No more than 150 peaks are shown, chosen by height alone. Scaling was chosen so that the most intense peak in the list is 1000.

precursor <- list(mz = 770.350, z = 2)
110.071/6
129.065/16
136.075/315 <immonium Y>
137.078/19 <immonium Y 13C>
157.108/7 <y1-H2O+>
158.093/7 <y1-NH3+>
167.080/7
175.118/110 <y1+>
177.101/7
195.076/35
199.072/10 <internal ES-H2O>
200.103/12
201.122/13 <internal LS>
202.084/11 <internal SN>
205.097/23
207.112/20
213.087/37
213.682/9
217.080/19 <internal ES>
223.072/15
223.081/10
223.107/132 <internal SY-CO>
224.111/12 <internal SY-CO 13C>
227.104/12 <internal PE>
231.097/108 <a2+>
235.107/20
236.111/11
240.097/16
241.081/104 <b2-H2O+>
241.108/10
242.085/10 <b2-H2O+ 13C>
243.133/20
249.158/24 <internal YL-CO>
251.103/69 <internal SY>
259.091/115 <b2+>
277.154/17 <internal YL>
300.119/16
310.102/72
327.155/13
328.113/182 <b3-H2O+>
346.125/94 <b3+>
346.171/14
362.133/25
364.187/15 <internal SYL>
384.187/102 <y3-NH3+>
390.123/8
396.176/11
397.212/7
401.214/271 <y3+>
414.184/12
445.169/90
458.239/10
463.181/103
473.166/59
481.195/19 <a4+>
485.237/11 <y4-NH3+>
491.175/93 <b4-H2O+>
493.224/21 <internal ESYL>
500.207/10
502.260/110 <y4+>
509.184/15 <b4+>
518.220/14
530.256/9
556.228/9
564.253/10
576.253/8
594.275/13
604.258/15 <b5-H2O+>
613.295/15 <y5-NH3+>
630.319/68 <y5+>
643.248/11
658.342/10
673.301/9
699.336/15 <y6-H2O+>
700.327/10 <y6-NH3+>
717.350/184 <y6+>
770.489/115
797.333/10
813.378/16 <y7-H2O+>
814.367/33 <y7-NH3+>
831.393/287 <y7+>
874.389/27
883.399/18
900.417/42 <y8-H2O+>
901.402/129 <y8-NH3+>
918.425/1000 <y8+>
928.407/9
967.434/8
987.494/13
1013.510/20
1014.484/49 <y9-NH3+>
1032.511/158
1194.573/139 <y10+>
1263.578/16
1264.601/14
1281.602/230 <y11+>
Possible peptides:
* EESYLSNSQTPER [99%]
PTMs: none; Chemical formula: C63H98N18O27; Monoisotopic mass: 1538.6849 Da; Matched intensity: 78%; Bonds covered: 10 of 12; Neutral mass: 1538.685 Da; Order not fixed by the main ion series: P11-E12

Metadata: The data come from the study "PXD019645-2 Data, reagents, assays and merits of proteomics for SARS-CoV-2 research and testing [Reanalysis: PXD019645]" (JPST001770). Protease used: trypsin. Mass spectrometer used: Orbitrap Fusion Lumos.